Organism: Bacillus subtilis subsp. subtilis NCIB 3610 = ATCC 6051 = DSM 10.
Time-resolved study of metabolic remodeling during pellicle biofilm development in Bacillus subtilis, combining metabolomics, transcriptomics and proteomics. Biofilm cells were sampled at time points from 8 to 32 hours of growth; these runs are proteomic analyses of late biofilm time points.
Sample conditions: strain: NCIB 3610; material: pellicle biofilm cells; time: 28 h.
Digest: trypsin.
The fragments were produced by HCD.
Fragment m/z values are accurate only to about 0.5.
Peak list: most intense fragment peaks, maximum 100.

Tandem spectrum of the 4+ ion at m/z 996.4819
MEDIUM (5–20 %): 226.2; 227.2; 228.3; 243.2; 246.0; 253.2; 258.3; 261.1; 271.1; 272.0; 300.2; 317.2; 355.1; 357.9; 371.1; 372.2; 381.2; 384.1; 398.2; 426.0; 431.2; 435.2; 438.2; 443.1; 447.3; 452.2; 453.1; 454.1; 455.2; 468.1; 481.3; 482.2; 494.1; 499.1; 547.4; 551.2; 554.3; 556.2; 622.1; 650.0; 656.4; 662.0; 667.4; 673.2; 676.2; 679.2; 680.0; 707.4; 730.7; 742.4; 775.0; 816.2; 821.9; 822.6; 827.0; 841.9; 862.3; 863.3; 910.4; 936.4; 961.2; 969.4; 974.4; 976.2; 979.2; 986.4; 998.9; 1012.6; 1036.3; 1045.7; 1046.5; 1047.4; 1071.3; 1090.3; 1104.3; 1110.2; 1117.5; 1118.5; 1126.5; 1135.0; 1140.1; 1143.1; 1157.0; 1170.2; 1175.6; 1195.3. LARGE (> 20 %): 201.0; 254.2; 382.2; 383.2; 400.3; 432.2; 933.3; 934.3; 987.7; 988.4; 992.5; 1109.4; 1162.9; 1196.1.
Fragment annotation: y3 (432.2), y8 (933.3), y9 (1046.5), y10 (1117.5), y33(3+) (1109.4), b3 (271.1), b4(2+) (201.0), b5 (499.1), b4-NH3 (383.2), b4-NH3 13C (384.1), y10 13C (1118.5)
Possible peptides: {"QAAEVC[+57.0215]GGGGGGRPDMAQAGGKQPEKLEEALASVEDWVK": "probable, 90%"}
Modified residues: carbamidomethylation on C6; Elemental formula: C167H268N50O59S2; Calculated mass: 3981.8949 Da; Precursor mass error: +0.9 ppm; Cleavages seen: 8 of 38; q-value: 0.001; Source protein: Alanine--tRNA ligase (alaS, O34526); Precursor neutral mass: 3981.898 Da